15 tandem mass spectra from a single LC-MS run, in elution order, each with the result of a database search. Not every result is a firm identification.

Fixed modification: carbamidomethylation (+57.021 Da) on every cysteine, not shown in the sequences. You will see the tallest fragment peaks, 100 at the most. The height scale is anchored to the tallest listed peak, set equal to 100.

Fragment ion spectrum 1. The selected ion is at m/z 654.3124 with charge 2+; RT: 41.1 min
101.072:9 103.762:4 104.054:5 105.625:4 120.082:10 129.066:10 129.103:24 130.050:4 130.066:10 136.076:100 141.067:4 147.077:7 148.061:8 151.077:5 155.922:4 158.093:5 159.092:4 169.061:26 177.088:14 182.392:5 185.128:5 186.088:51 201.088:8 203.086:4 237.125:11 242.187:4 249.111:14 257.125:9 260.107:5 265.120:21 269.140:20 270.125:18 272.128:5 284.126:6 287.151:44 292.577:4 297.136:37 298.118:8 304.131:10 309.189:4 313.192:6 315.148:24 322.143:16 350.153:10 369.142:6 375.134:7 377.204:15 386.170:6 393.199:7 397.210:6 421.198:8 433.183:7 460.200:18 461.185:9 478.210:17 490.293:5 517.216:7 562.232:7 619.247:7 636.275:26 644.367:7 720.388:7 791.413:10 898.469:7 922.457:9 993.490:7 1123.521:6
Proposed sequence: GQEAMAETLKTE
Certainty: confident, 99%
Modifications: none | Chemical formula: C53H90N14O22S | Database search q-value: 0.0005 | Protein: ATP-dependent Clp protease proteolytic subunit (AXG93_1433s1320, A0A176WA01) | Protein's organism: Marchantia polymorpha | Observed mass: 1306.610 Da | Termini: one end was not made by the enzyme | Order not shown by the fragments: G1-Q2, E7-T8
Interpreted peaks: imm Q (101.07), imm M (104.05), y(1)-H2O (130.05), y(1) (148.06), a(2) (158.09), b(2)-NH3 (169.06), b(2) (186.09), y(2) (249.11), b(4)-NH3 (369.14), y(3) (377.20), b(4) (386.17), y(4) (490.29), b(5) (517.22), y(6) (720.39), y(7) (791.41), y(8) (922.46), y(9) (993.49)

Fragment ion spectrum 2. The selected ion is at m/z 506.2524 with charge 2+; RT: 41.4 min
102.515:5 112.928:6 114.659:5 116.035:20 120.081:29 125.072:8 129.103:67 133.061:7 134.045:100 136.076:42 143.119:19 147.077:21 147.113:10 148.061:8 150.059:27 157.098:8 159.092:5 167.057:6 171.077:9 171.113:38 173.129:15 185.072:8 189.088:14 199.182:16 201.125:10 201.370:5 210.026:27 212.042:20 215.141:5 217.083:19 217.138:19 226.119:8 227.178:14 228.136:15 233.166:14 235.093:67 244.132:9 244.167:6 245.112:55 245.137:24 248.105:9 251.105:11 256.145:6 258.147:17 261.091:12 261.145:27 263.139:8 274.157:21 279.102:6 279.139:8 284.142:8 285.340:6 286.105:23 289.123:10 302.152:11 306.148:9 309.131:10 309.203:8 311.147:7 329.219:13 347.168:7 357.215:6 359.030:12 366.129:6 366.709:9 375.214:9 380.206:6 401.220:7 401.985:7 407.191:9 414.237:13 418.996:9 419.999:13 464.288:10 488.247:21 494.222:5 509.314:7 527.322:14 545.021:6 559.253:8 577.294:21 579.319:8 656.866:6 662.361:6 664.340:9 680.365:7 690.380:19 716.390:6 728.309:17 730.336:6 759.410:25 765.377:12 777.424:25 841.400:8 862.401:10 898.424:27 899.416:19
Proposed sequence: IGIKDYSTD
Certainty: confident, 99%
Modifications: none | Chemical formula: C44H70N10O17 | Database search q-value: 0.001 | Observed mass: 1010.490 Da | Termini: one end was not made by the enzyme | Order not shown by the fragments: K4-D5
Interpreted peaks: y(1)-H2O (116.04), y(1) (134.05), imm Y (136.08), a(2) (143.12), b(2) (171.11), y(2)-H2O (217.08), y(2) (235.09), int IKD (357.22), int DYS (366.13), b(7)-H2O++ (380.21), int GIKD (414.24), b(5)-H2O (509.31), b(5) (527.32), b(6) (690.38), y(6) (728.31), b(7)-H2O (759.41), b(7) (777.42), y(7) (841.40), y(8) (898.42)

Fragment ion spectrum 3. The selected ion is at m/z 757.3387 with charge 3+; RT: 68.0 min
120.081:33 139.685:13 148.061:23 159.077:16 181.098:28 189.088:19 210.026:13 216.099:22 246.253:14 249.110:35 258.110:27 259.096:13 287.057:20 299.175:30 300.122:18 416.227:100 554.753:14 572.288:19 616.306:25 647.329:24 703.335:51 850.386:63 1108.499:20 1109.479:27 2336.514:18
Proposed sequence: TGGSSSSIN[Deamidated]GQGQGGGSFSAEPGSR
Certainty: leaning, 70%
Lower-ranked matches: TGGSSSSINGQGQGGGSFSAEPGSR with an M+1 precursor - doubtful, 10%; another sequence or form - doubtful, 20%
Observed mass: 2268.994 Da
Interpreted peaks (best match): imm F (120.08), b(2) (159.08), b(3) (216.10), y(4) (416.23), y(12)++ (554.75), y(6) (616.31), y(7) (703.34), y(12) (1108.50)

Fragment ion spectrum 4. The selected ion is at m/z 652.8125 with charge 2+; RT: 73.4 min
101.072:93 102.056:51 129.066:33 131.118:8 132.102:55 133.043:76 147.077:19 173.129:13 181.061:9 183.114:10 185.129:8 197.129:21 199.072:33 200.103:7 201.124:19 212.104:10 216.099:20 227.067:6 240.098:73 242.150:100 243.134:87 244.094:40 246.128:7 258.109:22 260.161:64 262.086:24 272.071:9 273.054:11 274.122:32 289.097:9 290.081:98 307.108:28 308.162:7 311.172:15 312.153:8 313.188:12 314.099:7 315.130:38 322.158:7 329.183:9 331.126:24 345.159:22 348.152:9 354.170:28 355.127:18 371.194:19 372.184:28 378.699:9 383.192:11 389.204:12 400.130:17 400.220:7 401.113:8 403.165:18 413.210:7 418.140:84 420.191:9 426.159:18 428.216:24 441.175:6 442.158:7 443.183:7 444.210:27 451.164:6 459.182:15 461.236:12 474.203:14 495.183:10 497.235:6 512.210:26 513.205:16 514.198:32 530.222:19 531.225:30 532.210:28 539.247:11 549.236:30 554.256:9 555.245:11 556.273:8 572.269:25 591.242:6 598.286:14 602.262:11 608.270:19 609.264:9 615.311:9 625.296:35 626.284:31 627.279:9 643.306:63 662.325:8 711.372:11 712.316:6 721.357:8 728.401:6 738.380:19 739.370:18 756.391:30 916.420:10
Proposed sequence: LSQDQALCEQL
Certainty: confident, 99%
Modifications: only the fixed ones | Chemical formula: C53H89N15O21S | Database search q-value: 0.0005 | Protein: UspA domain-containing protein (AXG93_3817s1360, A0A176W1T9) | Protein's organism: Marchantia polymorpha | Observed mass: 1303.610 Da | Termini: one end was not made by the enzyme | Order not shown by the fragments: L1-S2
Interpreted peaks: imm Q (101.07), imm E (102.06), y(1) (132.10), imm C(cam) (133.04), a(2) (173.13), b(2)-H2O (183.11), b(2) (201.12), y(2)-H2O (242.15), y(2)-NH3 (243.13), y(2) (260.16), b(3)-H2O (311.17), b(3)-NH3 (312.15), int QAL (313.19), int DQA (315.13), b(3) (329.18), int SQD (331.13), int ALC (345.16), y(3)-H2O (371.19), y(3) (389.20), int CEQ-H2O (400.13), int LCE (403.17), int CEQ (418.14), int DQAL (428.22), b(4) (444.21), int SQDQ (459.18), int ALCE (474.20), y(4)-H2O (531.23), y(4)-NH3 (532.21), y(4) (549.24), b(5)-H2O (554.26), b(5)-NH3 (555.25), b(5) (572.27), a(6) (615.31), b(6)-H2O (625.30), b(6)-NH3 (626.28), b(6) (643.31), y(5) (662.33), a(7) (728.40), b(7)-H2O (738.38), b(7)-NH3 (739.37), b(7) (756.39), b(8) (916.42)

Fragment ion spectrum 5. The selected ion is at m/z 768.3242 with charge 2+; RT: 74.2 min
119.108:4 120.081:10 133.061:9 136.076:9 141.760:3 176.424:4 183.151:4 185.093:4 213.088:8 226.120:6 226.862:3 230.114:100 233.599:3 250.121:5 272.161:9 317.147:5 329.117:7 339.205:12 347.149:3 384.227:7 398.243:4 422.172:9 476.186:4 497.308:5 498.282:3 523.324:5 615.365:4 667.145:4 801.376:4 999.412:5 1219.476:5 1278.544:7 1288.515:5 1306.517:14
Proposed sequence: NYGERDTYYGSPN
Certainty: fairly confident, 85%
Lower-ranked matches: another sequence or form - doubtful, 15%
Modifications: none | Chemical formula: C66H90N18O25 | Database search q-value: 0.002 | Observed mass: 1534.634 Da | Termini: one end was not made by the enzyme | Order not shown by the fragments: N1-Y8, Y9-G10
Interpreted peaks: y(1) (133.06), imm Y (136.08), int SP (185.09), y(2)-NH3 (213.09), y(2) (230.11), a(2) (250.12), y(3) (317.15), b(8) (999.41)

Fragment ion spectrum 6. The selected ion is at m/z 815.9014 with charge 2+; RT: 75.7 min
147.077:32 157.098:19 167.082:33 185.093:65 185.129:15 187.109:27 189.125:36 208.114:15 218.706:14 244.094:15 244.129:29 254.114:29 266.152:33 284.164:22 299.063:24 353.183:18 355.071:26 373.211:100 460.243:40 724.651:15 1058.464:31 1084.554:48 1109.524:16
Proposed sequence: ENAKVDSADGAISPSVA
Certainty: fairly confident, 90%
Modifications: none | Chemical formula: C67H111N19O28 | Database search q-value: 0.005 | Protein: C-CAP/cofactor C-like domain-containing protein (AXG93_613s1030, A0A176VNS2) | Protein's organism: Marchantia polymorpha | Observed mass: 1629.788 Da | Termini: one end was not made by the enzyme | Order not shown by the fragments: E1-N2, A3-I12, P14-S15, V16-A17
Interpreted peaks: y(2) (189.13), b(2) (244.09), int PSV-H2O (266.15), int PSV (284.16), y(4) (373.21), y(5) (460.24)

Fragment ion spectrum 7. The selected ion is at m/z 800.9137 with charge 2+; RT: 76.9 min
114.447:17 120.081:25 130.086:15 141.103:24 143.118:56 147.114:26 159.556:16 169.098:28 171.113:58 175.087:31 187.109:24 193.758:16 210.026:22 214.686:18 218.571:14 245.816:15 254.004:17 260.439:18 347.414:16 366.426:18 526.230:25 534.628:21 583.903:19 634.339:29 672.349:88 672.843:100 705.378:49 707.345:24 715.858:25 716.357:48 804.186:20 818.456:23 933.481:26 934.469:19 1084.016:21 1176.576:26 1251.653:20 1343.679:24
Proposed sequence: AVSPANQDIATSDAIK
Certainty: fairly confident, 90%
Modifications: none | Chemical formula: C67H113N19O26 | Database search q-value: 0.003 | Observed mass: 1599.813 Da | Termini: one end was not made by the enzyme | Order not shown by the fragments: A1-V2, P4-Q7, T11-I15
Interpreted peaks: y(1)-NH3 (130.09), int PA-CO (141.10), a(2) (143.12), y(1) (147.11), int PA (169.10), b(2) (171.11), int VS (187.11), y(6) (634.34), y(13)++ (672.35), y(7) (705.38), y(14)-NH3++ (707.35), y(14)++ (715.86), y(8) (818.46), y(9) (933.48), y(13) (1343.68)

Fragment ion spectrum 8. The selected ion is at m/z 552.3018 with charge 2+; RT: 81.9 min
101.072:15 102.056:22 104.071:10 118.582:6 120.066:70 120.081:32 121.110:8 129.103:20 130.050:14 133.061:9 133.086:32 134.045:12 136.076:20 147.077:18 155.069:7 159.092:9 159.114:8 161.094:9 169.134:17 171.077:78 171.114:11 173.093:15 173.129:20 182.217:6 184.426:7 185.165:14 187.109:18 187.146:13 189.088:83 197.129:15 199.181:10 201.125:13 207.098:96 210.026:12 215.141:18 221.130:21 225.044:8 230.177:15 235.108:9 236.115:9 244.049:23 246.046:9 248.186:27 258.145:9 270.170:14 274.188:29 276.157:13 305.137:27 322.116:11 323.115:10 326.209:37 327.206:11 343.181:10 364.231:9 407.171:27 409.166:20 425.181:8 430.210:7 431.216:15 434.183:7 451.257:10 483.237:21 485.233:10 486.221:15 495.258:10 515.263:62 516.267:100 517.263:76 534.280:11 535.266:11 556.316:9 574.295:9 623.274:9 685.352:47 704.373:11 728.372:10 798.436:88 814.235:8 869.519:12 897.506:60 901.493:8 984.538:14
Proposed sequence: KALNEEIVST
Certainty: confident, 99%
Modifications: none | Chemical formula: C47H82N12O18 | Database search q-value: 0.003 | Protein: Lunapark zinc ribbon domain-containing protein (AXG93_3217s1540, A0A176VWK3) | Protein's organism: Marchantia polymorpha | Observed mass: 1102.589 Da | Termini: one end was not made by the enzyme | Order not shown by the fragments: K1-E5
Interpreted peaks: y(1)-H2O (102.06), y(1) (120.07), y(2)-H2O (189.09), y(2) (207.10), b(6)++ (343.18), int LNEE (486.22), b(5) (556.32), b(6) (685.35), b(7) (798.44), b(8) (897.51), b(9) (984.54)

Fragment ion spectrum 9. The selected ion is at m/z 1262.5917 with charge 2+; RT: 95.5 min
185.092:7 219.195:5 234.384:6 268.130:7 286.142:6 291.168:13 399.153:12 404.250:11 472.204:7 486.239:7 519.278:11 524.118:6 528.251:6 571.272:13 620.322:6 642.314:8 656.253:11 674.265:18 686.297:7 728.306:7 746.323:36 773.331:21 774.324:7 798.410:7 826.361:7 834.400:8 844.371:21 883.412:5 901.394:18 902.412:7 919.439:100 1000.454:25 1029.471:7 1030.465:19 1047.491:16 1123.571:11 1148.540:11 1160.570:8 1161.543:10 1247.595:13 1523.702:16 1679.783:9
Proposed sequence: SDPSTGEVAGVFESIQPSDTDLGSK with an M+1 precursor
Certainty: confident, 99%
Modifications: none | Chemical formula: C106H167N27O44 | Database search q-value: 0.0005 | Protein: 33 kDa subunit of oxygen evolving system of photosystem II (AXG93_4295s1910, A0A176WD99) | Protein's organism: Marchantia polymorpha | Observed mass: 2523.169 Da (M+1 peak) | Order not shown by the fragments: S1-E7, F12-E13, P17-D19, G23-K25
Interpreted peaks: int PS (185.09), int PST-H2O (268.13), int PST (286.14), y(3) (291.17), y(4) (404.25), int PSTGE (472.20), y(5) (519.28), int PSTGEV (571.27), y(6) (620.32), b(7)-H2O (656.25), b(7) (674.27), b(8) (773.33), b(9)-H2O (826.36), b(9) (844.37), b(10) (901.39), y(9)-NH3 (902.41), y(9) (919.44), b(11) (1000.45), y(10)-H2O (1029.47), y(10)-NH3 (1030.47), y(10) (1047.49), y(11) (1160.57), y(12) (1247.60), y(14) (1523.70), y(16) (1679.78)

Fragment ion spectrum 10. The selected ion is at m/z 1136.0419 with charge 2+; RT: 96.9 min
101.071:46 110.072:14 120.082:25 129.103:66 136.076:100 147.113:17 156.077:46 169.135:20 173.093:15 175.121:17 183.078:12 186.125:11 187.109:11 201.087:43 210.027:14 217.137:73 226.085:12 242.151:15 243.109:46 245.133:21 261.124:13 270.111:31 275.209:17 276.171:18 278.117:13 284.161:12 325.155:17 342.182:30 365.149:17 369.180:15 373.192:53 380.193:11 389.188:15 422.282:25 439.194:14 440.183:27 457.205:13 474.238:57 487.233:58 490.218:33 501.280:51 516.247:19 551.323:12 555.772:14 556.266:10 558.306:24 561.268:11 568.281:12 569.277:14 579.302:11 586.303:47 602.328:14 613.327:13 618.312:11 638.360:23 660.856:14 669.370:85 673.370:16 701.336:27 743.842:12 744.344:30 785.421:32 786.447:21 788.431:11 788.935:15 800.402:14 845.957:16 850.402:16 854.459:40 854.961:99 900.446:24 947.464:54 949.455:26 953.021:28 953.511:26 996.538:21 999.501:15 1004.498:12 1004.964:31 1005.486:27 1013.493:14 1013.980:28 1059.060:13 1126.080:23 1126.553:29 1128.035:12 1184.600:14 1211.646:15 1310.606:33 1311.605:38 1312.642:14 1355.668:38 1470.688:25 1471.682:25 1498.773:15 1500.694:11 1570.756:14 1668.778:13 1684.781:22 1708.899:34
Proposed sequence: MIQNVDVDGNGQVDFSEFKK with an M+1 precursor
Certainty: confident, 99%
Modifications: none | Chemical formula: C98H152N26O34S | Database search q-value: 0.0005 | Observed mass: 2270.069 Da (M+1 peak) | Order not shown by the fragments: M1-I2, G9-N10, G11-Q12
Interpreted peaks: imm Q (101.07), imm F (120.08), y(1)-H2O (129.10), y(1) (147.11), a(2) (217.14), b(2) (245.13), y(2) (275.21), b(3) (373.19), y(3) (422.28), int QNVD (457.21), b(4) (487.23), y(4) (551.32), a(5) (558.31), b(5)-NH3 (569.28), b(5) (586.30), y(5) (638.36), b(6) (701.34), y(6) (785.42), b(7) (800.40), y(7) (900.45), y(17)++ (949.46), y(8) (999.50), y(18)-NH3++ (1004.96), y(18)++ (1013.49), parent-H2O++ (1126.55), y(10) (1184.60), y(12) (1355.67), y(13) (1470.69), y(13) iso1 (1471.68), y(15) (1684.78)

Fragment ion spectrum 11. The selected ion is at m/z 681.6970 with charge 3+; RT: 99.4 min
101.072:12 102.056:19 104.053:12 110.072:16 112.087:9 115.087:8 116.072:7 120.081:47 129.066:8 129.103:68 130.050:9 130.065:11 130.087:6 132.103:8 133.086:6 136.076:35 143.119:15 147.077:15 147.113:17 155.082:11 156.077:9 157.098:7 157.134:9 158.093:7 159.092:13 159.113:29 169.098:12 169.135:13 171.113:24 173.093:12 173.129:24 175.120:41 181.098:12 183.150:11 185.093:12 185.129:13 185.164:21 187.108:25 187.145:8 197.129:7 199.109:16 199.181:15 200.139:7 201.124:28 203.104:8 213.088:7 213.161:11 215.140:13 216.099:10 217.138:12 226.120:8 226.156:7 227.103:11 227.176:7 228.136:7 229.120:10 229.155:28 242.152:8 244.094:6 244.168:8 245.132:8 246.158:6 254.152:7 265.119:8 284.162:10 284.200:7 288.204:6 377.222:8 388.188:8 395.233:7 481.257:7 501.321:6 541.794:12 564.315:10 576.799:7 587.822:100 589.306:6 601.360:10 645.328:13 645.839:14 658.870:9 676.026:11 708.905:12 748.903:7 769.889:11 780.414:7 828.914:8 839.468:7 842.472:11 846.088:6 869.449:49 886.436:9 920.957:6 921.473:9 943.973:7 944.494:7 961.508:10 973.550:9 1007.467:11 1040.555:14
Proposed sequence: RAQEAVVN[Deamidated]GRPFSENLVR
Certainty: leaning, 65%
Lower-ranked matches: another sequence or form - doubtful, 35%
Observed mass: 2042.069 Da
Interpreted peaks: imm Q (101.07), imm E (102.06), imm R-NH3 (112.09), imm F (120.08), y(1)-NH3 (158.09), y(1) (175.12), y(8)++ (481.26), y(4) (501.32), b(10)++ (541.79), y(10)++ (587.82), y(11)++ (645.33), parent-NH3+++ (676.03), b(15)++ (828.91), b(8) (869.45), y(17)++ (943.97), y(8)-NH3 (944.49), y(8) (961.51)

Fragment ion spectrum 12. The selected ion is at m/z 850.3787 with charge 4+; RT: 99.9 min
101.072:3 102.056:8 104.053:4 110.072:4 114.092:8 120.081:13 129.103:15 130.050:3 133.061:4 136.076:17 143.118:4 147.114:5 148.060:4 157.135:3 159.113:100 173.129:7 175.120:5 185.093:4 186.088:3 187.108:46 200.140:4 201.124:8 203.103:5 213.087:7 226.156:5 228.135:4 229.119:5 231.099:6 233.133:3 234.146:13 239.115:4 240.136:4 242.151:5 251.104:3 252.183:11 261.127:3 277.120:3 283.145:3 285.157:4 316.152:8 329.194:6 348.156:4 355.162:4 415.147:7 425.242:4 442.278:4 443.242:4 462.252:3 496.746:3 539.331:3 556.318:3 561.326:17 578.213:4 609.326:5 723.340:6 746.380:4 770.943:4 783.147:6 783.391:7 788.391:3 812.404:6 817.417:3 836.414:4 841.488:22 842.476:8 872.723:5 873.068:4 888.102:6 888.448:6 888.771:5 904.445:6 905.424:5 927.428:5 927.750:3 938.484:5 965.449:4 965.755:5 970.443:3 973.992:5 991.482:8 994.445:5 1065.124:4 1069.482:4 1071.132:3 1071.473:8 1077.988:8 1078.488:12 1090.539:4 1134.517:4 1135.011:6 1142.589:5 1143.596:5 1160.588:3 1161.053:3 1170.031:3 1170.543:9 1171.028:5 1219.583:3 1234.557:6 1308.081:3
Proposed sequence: SVETSDYFEAISEEKMDSEEVSSAHFVESK with an M+2 precursor
Certainty: confident, 99%
Modifications: none | Chemical formula: C145H218N34O58S | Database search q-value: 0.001 | Observed mass: 3397.486 Da (M+2 peak) | Order not shown by the fragments: S1-V2, T4-Y7, S12-E14, K15-E19, V27-E28
Interpreted peaks: imm E (102.06), imm M (104.05), imm H (110.07), imm F (120.08), y(1)-H2O (129.10), imm Y (136.08), y(1) (147.11), a(2) (159.11), int IS-CO (173.13), b(2) (187.11), int IS (201.12), int ET-CO (203.10), int ET-H2O (213.09), int VE (229.12), int ET (231.10), y(2) (234.15), int FE (277.12), b(3) (316.15), int FEA (348.16), y(4) (462.25), y(5) (609.33), y(6) (746.38), y(7) (817.42), y(8) (904.45), y(16)++ (905.42), y(9) (991.48), y(19)-NH3++ (1069.48), y(19)++ (1077.99), y(19)++ iso1 (1078.49), y(10) (1090.54), y(20)++ (1134.52), y(20)++ iso1 (1135.01), y(21)-H2O++ (1161.05), y(21)++ (1170.03), y(21)++ iso1 (1170.54), y(11) (1219.58), y(22)++ (1234.56), y(23)++ (1308.08)

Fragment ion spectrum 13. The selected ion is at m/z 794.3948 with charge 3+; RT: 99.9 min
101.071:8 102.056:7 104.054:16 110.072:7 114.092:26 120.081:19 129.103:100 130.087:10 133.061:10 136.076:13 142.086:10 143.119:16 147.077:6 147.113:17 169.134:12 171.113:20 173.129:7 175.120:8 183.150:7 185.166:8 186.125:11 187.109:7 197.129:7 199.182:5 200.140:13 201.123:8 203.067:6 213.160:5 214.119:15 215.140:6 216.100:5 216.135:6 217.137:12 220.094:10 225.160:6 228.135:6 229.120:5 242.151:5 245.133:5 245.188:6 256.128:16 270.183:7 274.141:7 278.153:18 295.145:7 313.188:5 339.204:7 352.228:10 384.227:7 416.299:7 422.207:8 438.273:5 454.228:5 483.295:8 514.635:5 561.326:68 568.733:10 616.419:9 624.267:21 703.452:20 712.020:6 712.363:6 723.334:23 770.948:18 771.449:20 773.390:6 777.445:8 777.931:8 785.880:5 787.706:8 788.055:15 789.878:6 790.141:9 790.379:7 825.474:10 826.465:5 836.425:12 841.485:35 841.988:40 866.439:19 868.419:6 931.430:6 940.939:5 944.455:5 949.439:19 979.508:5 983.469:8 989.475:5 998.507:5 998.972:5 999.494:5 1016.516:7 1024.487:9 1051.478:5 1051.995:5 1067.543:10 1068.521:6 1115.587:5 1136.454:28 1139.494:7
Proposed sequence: GLVNVIESKDSVDGMLVSDGSMK with an M+1 precursor
Certainty: confident, 98%
Modifications: none | Chemical formula: C99H170N26O37S2 | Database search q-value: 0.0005 | Observed mass: 2380.163 Da (M+1 peak) | Order not shown by the fragments: G1-L2, I6-V12, G14-M15, S18-D19, G20-S21
Interpreted peaks: imm E (102.06), imm M (104.05), y(1)-H2O (129.10), y(1)-NH3 (130.09), a(2) (143.12), y(1) (147.11), b(2) (171.11), b(3) (270.18), y(2) (278.15), int VNV (313.19), b(4) (384.23), y(4) (422.21), b(5) (483.30), y(6) (624.27), y(7) (723.33), parent-H2O+++ (788.06), y(8) (836.43), y(18)-NH3++ (940.94), y(18)++ (949.44), y(19)++ (998.97), b(20)-H2O++ (999.49), y(10) (1024.49), y(11) (1139.49)

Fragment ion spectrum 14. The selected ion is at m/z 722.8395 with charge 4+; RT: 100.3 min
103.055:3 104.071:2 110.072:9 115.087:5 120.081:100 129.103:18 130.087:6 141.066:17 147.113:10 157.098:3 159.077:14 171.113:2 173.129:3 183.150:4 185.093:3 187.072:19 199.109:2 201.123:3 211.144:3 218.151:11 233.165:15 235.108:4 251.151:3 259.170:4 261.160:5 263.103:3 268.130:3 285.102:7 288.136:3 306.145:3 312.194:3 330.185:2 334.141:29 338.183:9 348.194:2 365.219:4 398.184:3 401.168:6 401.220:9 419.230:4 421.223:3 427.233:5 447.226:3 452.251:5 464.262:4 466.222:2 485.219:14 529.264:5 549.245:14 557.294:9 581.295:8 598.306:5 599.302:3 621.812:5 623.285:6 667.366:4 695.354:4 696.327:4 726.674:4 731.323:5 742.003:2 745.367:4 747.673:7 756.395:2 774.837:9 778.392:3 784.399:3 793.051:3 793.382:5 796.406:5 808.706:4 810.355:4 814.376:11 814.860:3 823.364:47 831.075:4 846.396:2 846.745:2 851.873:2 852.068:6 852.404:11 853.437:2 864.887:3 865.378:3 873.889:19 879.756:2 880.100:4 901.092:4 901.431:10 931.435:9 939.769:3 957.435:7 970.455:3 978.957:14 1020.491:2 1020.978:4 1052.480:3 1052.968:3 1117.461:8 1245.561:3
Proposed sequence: ADFISLHM[Oxidation]PLTPSTDKCFNDESFAK with an M+1 precursor
Certainty: confident, 99%
Modifications: oxidation on M8 | Chemical formula: C127H191N31O42S2 | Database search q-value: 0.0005 | Protein: D-3-phosphoglycerate dehydrogenase (AXG93_1333s1150, A0A176WQX5) | Protein's organism: Marchantia polymorpha | Observed mass: 2887.329 Da (M+1 peak) | Order not shown by the fragments: A1-D2, S5-L6, P9-L10, T14-D15, F18-N19
Interpreted peaks: imm H (110.07), imm F (120.08), y(1)-H2O (129.10), y(1)-NH3 (130.09), y(1) (147.11), int PS-CO (157.10), a(2) (159.08), int TP-CO (171.11), int PL-CO (183.15), int PS (185.09), b(2) (187.07), int TP (199.11), y(2)-NH3 (201.12), int PL (211.14), y(2) (218.15), int FI-CO (233.17), int SF (235.11), int LH (251.15), int FI (261.16), int DF (263.10), int HM[Oxidation] (285.10), a(3) (306.15), int PLT (312.19), b(3) (334.14), int SLH (338.18), y(3)-NH3 (348.19), y(3) (365.22), int LHM[Oxidation] (398.18), int PSTD (401.17), a(4) (419.23), b(4) (447.23), y(4) (452.25), b(8)++ (466.22), int SLHM[Oxidation] (485.22), int PSTDK (529.26), y(14)+++ (549.25), y(5) (581.30), b(11)++ (621.81), y(10)++ (623.29), y(6) (696.33), y(12)++ (731.32), y(19)+++ (747.67), y(13)++ (774.84), b(7) (784.40), y(21)+++ (814.38), y(14)++ (823.36), y(22)+++ (852.07), y(22)+++ iso1 (852.40), y(15)-H2O++ (864.89), y(15)-NH3++ (865.38), y(15)++ (873.89), y(23)+++ (901.09), y(23)+++ iso1 (901.43), b(8) (931.44), y(8) (957.44), y(17)++ (978.96), y(18)++ (1052.48), y(9) (1117.46), y(10) (1245.56)

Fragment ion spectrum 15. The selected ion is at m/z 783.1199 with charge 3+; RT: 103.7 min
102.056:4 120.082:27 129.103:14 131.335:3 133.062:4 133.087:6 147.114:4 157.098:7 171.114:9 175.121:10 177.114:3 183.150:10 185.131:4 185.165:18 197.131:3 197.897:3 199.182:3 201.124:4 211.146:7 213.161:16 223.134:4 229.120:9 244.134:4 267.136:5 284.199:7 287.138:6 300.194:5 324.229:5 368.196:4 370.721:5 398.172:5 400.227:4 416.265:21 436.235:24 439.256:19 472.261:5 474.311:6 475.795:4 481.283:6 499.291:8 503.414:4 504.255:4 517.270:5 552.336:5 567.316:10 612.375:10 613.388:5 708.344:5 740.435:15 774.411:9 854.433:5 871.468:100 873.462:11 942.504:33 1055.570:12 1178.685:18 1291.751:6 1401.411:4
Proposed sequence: VLSAGAIQPLLDLLAPGNEISVR with an M+1 precursor
Certainty: confident, 99%
Modifications: none | Chemical formula: C105H180N28O32 | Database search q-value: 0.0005 | Observed mass: 2346.338 Da (M+1 peak) | Order not shown by the fragments: V1-L2, A4-A6, P9-D12, G17-E19, I20-V22
Interpreted peaks: imm E (102.06), y(1) (175.12), int PL-CO (183.15), int AI (185.13), a(2) (185.17), int LS (201.12), int PL (211.15), b(2) (213.16), int LD (229.12), int SAGA (287.14), b(3) (300.19), int PLL (324.23), int PGNE (398.17), y(8)++ (436.24), int PLLD (439.26), y(4) (474.31), b(6)-H2O (481.28), b(6) (499.29), b(7) (612.38), b(8) (740.44), y(7) (774.41), y(8)-NH3 (854.43), y(8) (871.47), y(9) (942.50), b(12) (1178.69)

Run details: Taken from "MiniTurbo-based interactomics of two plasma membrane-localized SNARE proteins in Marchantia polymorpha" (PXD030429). Sample species: Marchantia polymorpha. The study sets up miniTurbo-based proximity biotin labelling in the liverwort Marchantia polymorpha, using the plasma membrane SNARE proteins MpSYP12A and MpSYP13B as baits. Streptavidin pulldowns are compared with a Myc co-immunoprecipitation approach to identify candidate interactors of each SNARE. The proteins underwent trypsin digestion. The spectra come from Q Exactive, and fragmentation was by HCD.